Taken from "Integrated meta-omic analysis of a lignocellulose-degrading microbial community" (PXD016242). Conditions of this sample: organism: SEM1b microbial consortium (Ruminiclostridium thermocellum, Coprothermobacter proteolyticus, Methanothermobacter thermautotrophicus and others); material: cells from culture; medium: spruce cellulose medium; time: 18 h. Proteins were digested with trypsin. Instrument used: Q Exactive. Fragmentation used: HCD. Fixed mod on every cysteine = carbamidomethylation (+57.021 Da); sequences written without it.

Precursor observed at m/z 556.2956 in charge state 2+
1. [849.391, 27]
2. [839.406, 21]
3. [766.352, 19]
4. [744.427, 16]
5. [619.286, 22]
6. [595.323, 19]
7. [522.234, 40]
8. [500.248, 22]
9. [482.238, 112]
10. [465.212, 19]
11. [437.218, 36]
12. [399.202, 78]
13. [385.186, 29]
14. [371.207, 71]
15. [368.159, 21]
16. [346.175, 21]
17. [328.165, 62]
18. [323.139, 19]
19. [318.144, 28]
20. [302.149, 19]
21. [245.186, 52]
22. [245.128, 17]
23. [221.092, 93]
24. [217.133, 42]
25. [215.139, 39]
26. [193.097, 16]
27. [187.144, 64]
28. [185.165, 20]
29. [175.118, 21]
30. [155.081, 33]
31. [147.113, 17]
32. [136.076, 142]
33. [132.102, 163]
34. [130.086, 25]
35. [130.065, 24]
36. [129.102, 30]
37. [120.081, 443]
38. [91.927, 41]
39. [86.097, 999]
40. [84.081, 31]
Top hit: YGFPGPFTIL, confident
Error: +1.5 ppm
Cleavages seen: 8 of 9
Neutral mass: 1110.577 Da
Identified fragments: 86.097 [imm(L/I)]; 120.081 [imm(F)]; 132.102 [y1]; 136.076 [imm(Y)]; 155.081 [internal PG]; 187.144 [internal TI-CO]; 193.097 [a2]; 215.139 [internal TI]; 217.133 [internal FP-CO]; 221.092 [b2]; 245.128 [internal FP]; 245.186 [y2]; 302.149 [internal GFP]; 328.165 [internal PFT-H2O]; 346.175 [internal PFT]; 368.159 [b3]; 399.202 [internal FPGP]; 437.218 [a4]; 465.212 [b4]; 500.248 [internal PGPFT]; 522.234 [b5]; 619.286 [b6]; 744.427 [y7]; 766.352 [b7]; 849.391 [b8-H2O]